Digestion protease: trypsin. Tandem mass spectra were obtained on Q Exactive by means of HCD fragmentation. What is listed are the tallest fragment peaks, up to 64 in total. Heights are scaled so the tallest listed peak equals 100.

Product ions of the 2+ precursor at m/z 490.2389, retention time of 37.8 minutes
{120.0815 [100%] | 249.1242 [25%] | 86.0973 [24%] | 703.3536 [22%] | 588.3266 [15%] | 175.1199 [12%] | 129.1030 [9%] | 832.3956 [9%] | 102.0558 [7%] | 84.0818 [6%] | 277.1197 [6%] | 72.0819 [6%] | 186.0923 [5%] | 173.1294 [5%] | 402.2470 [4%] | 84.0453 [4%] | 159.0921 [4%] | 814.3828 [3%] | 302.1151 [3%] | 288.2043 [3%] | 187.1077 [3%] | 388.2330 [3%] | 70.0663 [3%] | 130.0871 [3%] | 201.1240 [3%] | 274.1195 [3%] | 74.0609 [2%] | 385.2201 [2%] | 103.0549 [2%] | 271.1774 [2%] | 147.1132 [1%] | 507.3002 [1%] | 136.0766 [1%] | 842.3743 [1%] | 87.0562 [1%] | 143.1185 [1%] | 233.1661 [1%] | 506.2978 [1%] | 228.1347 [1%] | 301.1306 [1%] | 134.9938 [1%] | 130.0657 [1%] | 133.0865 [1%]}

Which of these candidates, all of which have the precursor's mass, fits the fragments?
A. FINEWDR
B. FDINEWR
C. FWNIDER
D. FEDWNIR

(D)

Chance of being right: 0.99
Fragment ions:
ion	m/z
E-H2O immonium	84.0453
L/I immonium	86.0973
N immonium	87.0562
E immonium	102.0558
F immonium	120.0815
W immonium	159.0921
y(1)	175.1199
int. NI	228.1347
a(2)	249.1242
y(2)-NH3	271.1774
int. DW-CO	274.1195
b(2)	277.1197
y(2)	288.2043
int. WN	301.1306
int. DW	302.1151
y(3)-NH3	385.2201
y(3)	402.2470
y(4)	588.3266
y(5)	703.3536
y(6)-H2O	814.3828
y(6)	832.3956